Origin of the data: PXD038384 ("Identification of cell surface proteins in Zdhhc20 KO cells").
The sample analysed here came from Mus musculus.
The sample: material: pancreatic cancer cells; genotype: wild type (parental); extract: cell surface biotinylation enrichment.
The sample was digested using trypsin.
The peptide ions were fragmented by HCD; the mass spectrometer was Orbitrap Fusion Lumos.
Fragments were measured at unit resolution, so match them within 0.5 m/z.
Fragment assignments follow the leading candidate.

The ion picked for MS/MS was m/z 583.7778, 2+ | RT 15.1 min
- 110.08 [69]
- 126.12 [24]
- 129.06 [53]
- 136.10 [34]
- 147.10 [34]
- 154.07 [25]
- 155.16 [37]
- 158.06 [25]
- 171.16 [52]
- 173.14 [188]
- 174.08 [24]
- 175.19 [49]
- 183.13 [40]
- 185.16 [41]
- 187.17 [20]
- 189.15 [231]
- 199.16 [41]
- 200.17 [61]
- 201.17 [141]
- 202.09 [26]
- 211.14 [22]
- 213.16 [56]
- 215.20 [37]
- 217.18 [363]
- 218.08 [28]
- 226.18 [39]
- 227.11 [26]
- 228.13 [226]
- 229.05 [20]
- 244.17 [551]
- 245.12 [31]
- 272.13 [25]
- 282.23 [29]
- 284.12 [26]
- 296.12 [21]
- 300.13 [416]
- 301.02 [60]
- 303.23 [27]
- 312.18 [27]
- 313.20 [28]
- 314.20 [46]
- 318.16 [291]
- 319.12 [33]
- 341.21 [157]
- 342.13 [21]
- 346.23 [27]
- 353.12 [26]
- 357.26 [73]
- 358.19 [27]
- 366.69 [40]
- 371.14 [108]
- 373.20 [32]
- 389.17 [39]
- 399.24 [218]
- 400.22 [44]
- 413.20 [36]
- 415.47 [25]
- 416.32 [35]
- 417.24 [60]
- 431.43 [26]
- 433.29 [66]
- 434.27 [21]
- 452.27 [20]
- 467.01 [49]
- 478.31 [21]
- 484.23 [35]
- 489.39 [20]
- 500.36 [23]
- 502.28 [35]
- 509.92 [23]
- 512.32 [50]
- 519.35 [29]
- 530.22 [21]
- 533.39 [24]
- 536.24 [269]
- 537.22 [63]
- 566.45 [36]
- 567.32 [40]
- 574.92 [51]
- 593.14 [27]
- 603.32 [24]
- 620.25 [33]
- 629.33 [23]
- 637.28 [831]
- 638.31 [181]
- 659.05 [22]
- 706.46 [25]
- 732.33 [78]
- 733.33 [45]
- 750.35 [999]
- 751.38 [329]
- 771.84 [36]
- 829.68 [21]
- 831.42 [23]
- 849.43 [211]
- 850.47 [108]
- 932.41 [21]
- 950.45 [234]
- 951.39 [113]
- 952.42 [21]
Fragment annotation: y(1) +R 175.19 | y(3) +NG 346.23 | y(4) +S 433.29 | y(5) +C 536.24 | y(6) +T 637.28 | y(7) +L 750.35 | y(8) +V 849.43 | y(9) +T 950.45 | b(2) +SE 217.18 | b(3) +T 318.16 | b(4) +V 417.24 | b(5) +L 530.22 | y(1)-NH3 158.06 | y(6)-NH3 620.25 | y(7)-H2O 732.33 | y(8)-H2O 831.42 | b(2)-H2O 199.16 | b(3)-H2O 300.13 | b(4)-H2O 399.24 | b(5)-H2O 512.32 | a(2) 189.15 | a(4) 389.17 | b(4)-H2O iso1 400.22 | y(4) iso1 434.27 | y(5) iso1 537.22 | y(6) iso1 638.31 | y(7) iso1 751.38 | y(8) iso1 850.47 | y(9) iso1 951.39
Best hit: SETVLTCSNGR
Reliability: 0.99
Monoisotopic mass: 1165.5397 Da | Mass error: +1.1 ppm | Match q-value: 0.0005 | Taxon: Mus musculus | Observed mass: 1165.541 Da | Residues whose order the peaks leave open: S1-E2, N9-G10